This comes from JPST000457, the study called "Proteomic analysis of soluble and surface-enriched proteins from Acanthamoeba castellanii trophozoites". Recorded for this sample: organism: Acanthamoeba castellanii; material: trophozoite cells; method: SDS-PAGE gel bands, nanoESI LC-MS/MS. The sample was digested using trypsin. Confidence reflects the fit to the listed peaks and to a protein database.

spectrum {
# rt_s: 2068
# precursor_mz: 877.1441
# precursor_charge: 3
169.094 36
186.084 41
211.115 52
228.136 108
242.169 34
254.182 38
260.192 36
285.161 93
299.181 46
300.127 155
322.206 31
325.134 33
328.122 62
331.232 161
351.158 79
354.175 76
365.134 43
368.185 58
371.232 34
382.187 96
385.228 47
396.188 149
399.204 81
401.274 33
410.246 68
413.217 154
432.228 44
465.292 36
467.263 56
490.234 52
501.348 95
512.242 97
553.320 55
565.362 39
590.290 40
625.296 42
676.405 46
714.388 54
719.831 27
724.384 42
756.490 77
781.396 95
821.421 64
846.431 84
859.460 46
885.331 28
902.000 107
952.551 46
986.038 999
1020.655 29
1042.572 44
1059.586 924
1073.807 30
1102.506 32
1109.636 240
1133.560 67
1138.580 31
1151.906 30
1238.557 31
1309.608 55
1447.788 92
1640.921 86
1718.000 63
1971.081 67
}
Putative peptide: no confident match